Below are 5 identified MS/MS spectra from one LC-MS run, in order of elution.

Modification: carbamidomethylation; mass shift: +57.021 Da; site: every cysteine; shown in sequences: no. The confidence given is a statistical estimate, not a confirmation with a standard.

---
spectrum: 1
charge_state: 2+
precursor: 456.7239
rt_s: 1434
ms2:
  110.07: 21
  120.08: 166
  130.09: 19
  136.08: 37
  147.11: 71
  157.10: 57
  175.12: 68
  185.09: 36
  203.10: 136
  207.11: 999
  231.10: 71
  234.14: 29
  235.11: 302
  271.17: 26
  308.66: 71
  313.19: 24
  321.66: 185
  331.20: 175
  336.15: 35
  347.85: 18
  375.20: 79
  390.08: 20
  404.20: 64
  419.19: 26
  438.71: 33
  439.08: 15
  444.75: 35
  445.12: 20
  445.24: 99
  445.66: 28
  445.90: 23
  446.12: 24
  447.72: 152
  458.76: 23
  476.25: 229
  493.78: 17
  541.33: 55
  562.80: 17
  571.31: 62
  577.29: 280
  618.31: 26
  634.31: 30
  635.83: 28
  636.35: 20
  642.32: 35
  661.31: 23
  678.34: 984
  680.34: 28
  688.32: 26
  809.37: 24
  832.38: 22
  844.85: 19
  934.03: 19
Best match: SFTTTAER [almost certain]
Ions assigned:
m/z 120.08: imm F
m/z 175.12: y1
m/z 185.09: int(TT-H2O)
m/z 203.10: int(TT)
m/z 207.11: a2
m/z 235.11: b2
m/z 336.15: b3
m/z 375.20: y3
m/z 404.20: y7-H2O++
m/z 419.19: b4-H2O
m/z 447.72: precursor-H2O++
m/z 476.25: y4
m/z 577.29: y5
m/z 661.31: y6-NH3
m/z 678.34: y6

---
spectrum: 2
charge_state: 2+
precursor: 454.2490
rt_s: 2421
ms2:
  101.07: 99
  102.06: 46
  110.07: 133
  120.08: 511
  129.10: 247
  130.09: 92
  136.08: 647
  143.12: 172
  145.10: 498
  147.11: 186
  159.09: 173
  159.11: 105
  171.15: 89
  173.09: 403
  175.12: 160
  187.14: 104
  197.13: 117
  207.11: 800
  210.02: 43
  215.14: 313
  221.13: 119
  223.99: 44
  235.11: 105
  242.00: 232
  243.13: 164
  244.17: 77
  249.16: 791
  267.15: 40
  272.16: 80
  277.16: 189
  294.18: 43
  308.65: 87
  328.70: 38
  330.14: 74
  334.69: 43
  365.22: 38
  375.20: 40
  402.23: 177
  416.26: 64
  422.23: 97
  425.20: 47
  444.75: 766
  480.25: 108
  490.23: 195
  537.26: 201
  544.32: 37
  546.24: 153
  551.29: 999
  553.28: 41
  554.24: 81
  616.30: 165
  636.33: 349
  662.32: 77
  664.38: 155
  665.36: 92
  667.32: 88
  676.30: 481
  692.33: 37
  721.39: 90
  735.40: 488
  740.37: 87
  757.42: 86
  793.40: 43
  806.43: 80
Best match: TAVVDGAFK [almost certain]
From protein: Peroxiredoxin-2 (PRDX2, P32119); Taxon: Homo sapiens
Ions assigned:
m/z 120.08: imm F
m/z 129.10: y1-H2O
m/z 130.09: y1-NH3
m/z 145.10: a2
m/z 147.11: y1
m/z 173.09: b2
m/z 244.17: a3
m/z 272.16: b3
m/z 277.16: y2-NH3
m/z 294.18: y2
m/z 365.22: y3
m/z 422.23: y4
m/z 537.26: y5
m/z 636.33: y6
m/z 735.40: y7
m/z 806.43: y8

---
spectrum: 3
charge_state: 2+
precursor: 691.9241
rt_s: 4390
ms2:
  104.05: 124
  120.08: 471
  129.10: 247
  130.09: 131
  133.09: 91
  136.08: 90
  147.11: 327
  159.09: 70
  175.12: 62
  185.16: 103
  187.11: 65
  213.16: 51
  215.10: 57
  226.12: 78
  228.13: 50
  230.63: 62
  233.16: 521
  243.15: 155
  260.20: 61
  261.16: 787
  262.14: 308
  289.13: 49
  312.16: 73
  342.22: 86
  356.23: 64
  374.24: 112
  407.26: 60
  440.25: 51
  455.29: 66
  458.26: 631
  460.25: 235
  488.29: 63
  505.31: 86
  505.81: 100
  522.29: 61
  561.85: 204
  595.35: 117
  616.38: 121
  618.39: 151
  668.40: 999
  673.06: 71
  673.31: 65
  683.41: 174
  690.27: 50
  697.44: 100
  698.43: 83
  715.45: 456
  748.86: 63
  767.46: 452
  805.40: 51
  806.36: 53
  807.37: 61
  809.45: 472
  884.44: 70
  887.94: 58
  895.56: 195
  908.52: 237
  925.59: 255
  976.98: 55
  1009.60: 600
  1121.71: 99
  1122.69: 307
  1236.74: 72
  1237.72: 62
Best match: FLINKVPLPVDK [almost certain]
From protein: Secretoglobin family 3A member 2 (SCGB3A2, Q96PL1); Taxon: Homo sapiens
Ions assigned:
m/z 120.08: imm F
m/z 129.10: y1-H2O
m/z 130.09: y1-NH3
m/z 147.11: y1
m/z 187.11: int(VD-CO)
m/z 215.10: int(VD)
m/z 228.13: int(IN)
m/z 233.16: a2
m/z 243.15: int(NK)
m/z 261.16: b2
m/z 262.14: y2
m/z 312.16: int(PVD)
m/z 342.22: int(NKV)
m/z 356.23: b3-H2O
m/z 374.24: b3
m/z 407.26: int(VPLP)
m/z 440.25: y4-H2O
m/z 458.26: y4
m/z 488.29: b4
m/z 505.31: y9++
m/z 505.81: y9++ 13C
m/z 522.29: int(PLPVD)
m/z 561.85: y10++
m/z 616.38: b5
m/z 618.39: y11++
m/z 668.40: y6
m/z 683.41: precursor-NH3++
m/z 697.44: b6-H2O
m/z 698.43: b6-NH3
m/z 715.45: b6
m/z 767.46: y7
m/z 895.56: y8
m/z 925.59: b8
m/z 1009.60: y9
m/z 1121.71: b10
m/z 1122.69: y10
m/z 1236.74: b11

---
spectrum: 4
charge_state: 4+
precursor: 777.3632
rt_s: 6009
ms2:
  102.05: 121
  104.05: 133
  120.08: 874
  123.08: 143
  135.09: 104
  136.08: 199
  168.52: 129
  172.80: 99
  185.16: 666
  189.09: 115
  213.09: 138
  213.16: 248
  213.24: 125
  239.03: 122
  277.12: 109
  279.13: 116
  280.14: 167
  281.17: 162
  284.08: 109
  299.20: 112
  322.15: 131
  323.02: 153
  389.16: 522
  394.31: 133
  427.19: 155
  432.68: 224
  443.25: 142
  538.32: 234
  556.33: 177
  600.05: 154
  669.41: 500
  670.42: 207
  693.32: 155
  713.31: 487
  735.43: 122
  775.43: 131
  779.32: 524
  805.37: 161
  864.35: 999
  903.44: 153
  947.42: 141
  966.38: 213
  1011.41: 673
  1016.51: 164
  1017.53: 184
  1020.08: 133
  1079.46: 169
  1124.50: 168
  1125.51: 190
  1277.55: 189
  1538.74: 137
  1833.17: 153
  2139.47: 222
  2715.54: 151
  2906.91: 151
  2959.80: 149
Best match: VIETLLMDTPSSYEAAMELFSPDQDM[Oxidation]R via the M+1 peak [highly likely]
From protein: Uteroglobin (SCGB1A1, P11684); Taxon: Homo sapiens
Ions assigned:
m/z 102.05: imm E
m/z 104.05: imm M
m/z 120.08: imm F
m/z 136.08: imm Y
m/z 185.16: a2
m/z 213.09: int(PD)
m/z 213.16: b2
m/z 322.15: y2
m/z 389.16: y6++
m/z 432.68: y7++
m/z 443.25: b4
m/z 538.32: b5-H2O
m/z 556.33: b5
m/z 669.41: b6
m/z 864.35: y7
m/z 947.42: y8-CH4SO
m/z 1011.41: y8
m/z 1016.51: b9
m/z 1124.50: y9

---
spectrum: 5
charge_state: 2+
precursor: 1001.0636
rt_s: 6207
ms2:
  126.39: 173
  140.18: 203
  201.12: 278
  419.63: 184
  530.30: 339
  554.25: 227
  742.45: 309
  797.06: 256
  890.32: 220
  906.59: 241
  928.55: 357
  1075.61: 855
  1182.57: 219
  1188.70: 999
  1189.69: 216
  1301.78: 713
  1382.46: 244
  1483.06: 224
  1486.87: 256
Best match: DIQGTGQLLFSVVINQLR [highly likely]
From protein: Polymeric immunoglobulin receptor (PIGR, P01833); Taxon: Homo sapiens
Ions assigned:
m/z 201.12: a2
m/z 530.30: y4
m/z 554.25: b6-H2O
m/z 742.45: y6
m/z 928.55: y8
m/z 1075.61: y9
m/z 1188.70: y10
m/z 1301.78: y11
m/z 1486.87: y13

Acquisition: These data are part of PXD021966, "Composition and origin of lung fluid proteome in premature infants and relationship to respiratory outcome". The sample comes from Homo sapiens. Recorded for this sample: material: tracheal aspirate; clinical group: intubated premature infant with lung injury. For digestion, trypsin was used. The peptide ions were fragmented by HCD; the mass spectrometer was Q Exactive.